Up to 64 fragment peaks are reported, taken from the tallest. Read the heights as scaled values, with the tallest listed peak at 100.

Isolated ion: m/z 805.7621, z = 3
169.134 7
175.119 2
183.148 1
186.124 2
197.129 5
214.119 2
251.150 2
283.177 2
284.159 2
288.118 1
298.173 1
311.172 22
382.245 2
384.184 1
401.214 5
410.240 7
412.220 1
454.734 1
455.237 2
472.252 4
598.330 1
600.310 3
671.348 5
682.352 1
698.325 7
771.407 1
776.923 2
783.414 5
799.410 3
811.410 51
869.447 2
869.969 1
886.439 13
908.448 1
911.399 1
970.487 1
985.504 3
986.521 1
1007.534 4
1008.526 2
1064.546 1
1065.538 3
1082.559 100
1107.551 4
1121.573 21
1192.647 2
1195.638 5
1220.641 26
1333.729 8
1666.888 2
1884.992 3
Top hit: HLGFD[Carbamidomethyl]AIPVNVIPVSQAQAPER (confidence 65%)
Observed mass: 2414.264 Da
Peak assignments: y10 (1082.559); b7 (811.410); b11 (1220.641); internal PVN (311.172); b10 (1121.573); y8 (886.439); b12 (1333.729); internal PVNV (410.240); b6 (698.325); internal PV-CO (169.134); y6 (671.348); a7 (783.414); y11 (1195.638); internal PV (197.129); y3 (401.214); y4 (472.252); b9 (1007.534); y5 (600.310); y7 (799.410); y9 (985.504); y10-NH3 (1065.538); y1 (175.119); b2 (251.150); internal VN-CO (186.124); b4 (455.237); internal PVS (284.159); internal VN (214.119); a11 (1192.647); y10-H2O (1064.546); b8²⁺ (454.734); y11²⁺ (598.330); internal PVSQ (412.220); y3-NH3 (384.184)

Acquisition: The origin of the sample is Verticillium dahliae JR2. The sample: strain: JR2; material: mycelium; medium: simulated xylem medium; time: 2 days; extract: GFP pull-down eluate. Protein digestion was performed with trypsin. Source instrument: Q Exactive HF. Note that fragments of known charge are reported as if singly charged.